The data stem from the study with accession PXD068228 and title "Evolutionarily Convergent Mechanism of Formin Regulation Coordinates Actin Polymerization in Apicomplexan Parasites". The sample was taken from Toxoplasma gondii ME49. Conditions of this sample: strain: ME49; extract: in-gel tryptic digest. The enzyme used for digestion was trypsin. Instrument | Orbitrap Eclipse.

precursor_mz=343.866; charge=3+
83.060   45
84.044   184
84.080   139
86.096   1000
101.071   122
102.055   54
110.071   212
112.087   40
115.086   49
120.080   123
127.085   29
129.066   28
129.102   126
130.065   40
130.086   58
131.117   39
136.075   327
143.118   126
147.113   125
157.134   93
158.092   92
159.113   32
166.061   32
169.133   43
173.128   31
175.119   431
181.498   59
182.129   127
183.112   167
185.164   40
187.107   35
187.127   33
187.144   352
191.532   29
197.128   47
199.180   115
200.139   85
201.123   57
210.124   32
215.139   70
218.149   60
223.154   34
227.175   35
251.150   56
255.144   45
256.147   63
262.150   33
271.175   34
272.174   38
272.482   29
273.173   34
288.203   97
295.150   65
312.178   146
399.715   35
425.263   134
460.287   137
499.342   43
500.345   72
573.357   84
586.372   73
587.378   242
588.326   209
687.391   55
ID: TLQVYLHR (secure)
Modified residues: none
Calculated monoisotopic mass: 1028.5767 Da
Explained intensity: 54%
Organism: Toxoplasma gondii
Observed mass: 1028.576 Da
Order not shown by the fragments: T1-L2
Marked peaks:
175.119: y1 +R
312.178: y2 +H
425.263: y3 +L
588.326: y4 +Y
687.391: y5 +V
215.139: b2 +TL
158.092: y1-NH3
295.150: y2-NH3
399.715: y6-NH3++
197.128: b2-H2O
187.144: a2
223.154: LH-CO internal
251.150: LH internal
84.044: imm. Q-NH3
86.096: imm. L/I
101.071: imm. Q
110.071: imm. H
112.087: imm. R-NH3
136.075: imm. Y